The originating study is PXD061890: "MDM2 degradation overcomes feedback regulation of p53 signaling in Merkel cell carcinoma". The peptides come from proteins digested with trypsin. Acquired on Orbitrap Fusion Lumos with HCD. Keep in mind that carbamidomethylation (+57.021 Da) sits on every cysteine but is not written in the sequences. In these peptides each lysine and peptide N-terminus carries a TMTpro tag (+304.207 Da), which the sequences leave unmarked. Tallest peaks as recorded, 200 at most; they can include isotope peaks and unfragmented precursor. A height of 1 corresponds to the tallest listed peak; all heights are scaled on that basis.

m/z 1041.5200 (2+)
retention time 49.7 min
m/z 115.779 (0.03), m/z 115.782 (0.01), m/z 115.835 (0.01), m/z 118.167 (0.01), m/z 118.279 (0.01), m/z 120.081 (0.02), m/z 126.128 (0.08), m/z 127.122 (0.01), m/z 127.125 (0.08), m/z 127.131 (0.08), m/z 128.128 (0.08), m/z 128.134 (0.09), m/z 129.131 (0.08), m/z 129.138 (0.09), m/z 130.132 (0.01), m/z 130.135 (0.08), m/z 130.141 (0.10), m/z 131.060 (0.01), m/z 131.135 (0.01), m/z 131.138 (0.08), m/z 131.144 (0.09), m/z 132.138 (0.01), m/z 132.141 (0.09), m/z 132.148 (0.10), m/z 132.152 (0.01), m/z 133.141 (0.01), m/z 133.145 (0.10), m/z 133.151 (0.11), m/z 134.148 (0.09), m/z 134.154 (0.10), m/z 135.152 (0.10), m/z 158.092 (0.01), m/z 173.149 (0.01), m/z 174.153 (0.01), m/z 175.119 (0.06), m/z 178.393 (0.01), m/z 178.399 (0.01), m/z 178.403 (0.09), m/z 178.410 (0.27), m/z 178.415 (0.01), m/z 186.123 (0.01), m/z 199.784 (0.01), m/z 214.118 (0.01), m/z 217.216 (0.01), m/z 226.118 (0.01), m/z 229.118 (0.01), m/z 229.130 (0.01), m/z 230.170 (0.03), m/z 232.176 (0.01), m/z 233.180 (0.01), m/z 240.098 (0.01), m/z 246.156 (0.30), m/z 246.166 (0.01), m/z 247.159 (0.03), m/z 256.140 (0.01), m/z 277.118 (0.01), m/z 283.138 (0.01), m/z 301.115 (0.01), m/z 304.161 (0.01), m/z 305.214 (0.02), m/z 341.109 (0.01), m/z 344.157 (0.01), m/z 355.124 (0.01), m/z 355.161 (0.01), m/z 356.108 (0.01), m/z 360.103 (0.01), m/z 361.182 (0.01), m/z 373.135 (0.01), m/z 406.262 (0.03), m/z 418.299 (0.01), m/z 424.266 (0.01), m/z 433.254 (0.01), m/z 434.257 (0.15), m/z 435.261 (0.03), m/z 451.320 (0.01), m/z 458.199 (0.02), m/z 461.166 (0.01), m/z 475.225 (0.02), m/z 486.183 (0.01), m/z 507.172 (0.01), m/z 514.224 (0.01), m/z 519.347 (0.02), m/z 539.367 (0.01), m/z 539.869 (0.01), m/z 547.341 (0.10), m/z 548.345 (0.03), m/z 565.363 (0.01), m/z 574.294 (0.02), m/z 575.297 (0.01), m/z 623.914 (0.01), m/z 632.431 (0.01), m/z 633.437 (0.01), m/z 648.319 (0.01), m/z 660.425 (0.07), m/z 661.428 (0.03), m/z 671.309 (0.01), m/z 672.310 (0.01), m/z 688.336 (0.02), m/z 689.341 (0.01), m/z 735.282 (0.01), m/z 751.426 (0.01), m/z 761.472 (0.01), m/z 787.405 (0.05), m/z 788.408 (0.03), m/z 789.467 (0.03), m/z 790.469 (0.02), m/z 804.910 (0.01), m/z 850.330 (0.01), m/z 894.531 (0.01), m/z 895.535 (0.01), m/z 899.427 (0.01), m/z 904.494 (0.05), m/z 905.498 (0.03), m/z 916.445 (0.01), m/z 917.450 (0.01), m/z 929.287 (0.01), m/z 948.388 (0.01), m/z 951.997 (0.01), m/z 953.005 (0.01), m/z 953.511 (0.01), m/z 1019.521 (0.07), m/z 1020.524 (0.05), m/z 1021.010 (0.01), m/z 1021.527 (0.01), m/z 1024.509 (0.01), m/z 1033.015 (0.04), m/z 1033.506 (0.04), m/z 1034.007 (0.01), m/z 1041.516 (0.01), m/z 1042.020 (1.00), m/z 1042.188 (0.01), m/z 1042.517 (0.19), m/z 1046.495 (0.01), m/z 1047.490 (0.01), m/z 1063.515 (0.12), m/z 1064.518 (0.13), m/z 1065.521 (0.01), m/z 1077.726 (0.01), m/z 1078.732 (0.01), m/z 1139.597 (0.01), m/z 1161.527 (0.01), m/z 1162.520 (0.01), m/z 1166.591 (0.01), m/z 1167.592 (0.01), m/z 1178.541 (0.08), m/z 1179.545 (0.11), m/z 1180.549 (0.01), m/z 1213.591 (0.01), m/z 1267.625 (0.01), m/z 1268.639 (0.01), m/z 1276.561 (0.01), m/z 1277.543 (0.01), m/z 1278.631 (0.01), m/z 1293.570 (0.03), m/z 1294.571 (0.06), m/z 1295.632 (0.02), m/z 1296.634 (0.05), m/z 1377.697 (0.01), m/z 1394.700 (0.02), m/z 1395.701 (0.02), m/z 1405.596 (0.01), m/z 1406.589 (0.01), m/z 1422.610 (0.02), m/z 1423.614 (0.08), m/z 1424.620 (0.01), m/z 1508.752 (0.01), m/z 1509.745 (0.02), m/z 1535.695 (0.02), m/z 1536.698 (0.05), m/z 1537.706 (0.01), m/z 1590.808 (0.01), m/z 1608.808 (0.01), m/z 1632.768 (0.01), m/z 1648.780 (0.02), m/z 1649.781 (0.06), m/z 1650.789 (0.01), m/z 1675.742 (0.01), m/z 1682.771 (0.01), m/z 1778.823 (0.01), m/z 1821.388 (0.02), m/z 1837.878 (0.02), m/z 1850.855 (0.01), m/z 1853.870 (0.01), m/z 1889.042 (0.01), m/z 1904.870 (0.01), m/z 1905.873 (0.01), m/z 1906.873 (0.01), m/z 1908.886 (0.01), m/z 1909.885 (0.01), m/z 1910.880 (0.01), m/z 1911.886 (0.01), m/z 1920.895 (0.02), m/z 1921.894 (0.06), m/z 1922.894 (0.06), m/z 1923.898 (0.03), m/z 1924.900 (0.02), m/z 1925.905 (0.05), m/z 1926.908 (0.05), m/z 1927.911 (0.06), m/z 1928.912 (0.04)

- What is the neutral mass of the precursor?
  Computed: 2081.025 Da. Method: (m/z − 1.00728) × 2.

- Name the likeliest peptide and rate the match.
  ELIEDDFEVNVNDAR
Estimated probability: 0.99

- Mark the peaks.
  120.081 [F immonium], 126.128 [reporter ion], 127.122 [reporter ion], 127.125 [reporter ion], 127.131 [reporter ion], 128.128 [reporter ion], 128.134 [reporter ion], 129.131 [reporter ion], 129.138 [reporter ion], 130.132 [reporter ion], 130.135 [reporter ion], 130.141 [reporter ion], 131.135 [reporter ion], 131.138 [reporter ion], 131.144 [reporter ion], 132.138 [reporter ion], 132.141 [reporter ion], 132.148 [reporter ion], 132.152 [reporter ion], 133.141 [reporter ion], 133.145 [reporter ion], 133.151 [reporter ion], 134.148 [reporter ion], 134.154 [reporter ion], 135.152 [reporter ion], 158.092 [y1-NH3+], 175.119 [y1+], 186.123 [int. VN-CO], 214.118 [int. VN], 229.118 [int. EV], 229.130 [y2-NH3+], 246.156 [y2+], 247.159 [y2+ isotope], 277.118 [int. FE], 301.115 [int. NDA], 305.214 [whole tag], 344.157 [y3-NH3+], 360.103 [int. EDD], 361.182 [y3+], 406.262 [a1+], 434.257 [b1+], 435.261 [b1+ isotope], 458.199 [y4-NH3+], 475.225 [y4+], 507.172 [int. EDDF], 519.347 [a2+], 547.341 [b2+], 548.345 [b2+ isotope], 574.294 [y5+], 575.297 [y5+ isotope], 632.431 [a3+], 633.437 [a3+ isotope], 660.425 [b3+], 661.428 [b3+ isotope], 671.309 [y6-NH3+], 672.310 [y6-NH3+ isotope], 688.336 [y6+], 689.341 [y6+ isotope], 761.472 [a4+], 787.405 [y7+], 788.408 [y7+ isotope], 789.467 [b4+], 790.469 [b4+ isotope], 899.427 [y8-NH3+], 904.494 [b5+], 905.498 [b5+ isotope], 916.445 [y8+], 917.450 [y8+ isotope], 1019.521 [b6+], 1020.524 [b6+ isotope], 1021.527 [b6+ 2nd isotope], 1041.516 [precursor++], 1046.495 [y9-NH3+], 1047.490 [y9-NH3+ isotope], 1063.515 [y9+], 1064.518 [y9+ isotope], 1065.521 [y9+ 2nd isotope], 1166.591 [b7+], 1167.592 [b7+ isotope], 1178.541 [y10+], 1179.545 [y10+ isotope], 1180.549 [y10+ 2nd isotope], 1293.570 [y11+], 1295.632 [b8+], 1394.700 [b9+], 1395.701 [b9+ isotope], 1405.596 [y12-NH3+], 1406.589 [y12-NH3+ isotope], 1422.610 [y12+], 1508.752 [b10+], 1535.695 [y13+], 1648.780 [y14+]

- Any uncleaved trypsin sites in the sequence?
  Missed sites: 0.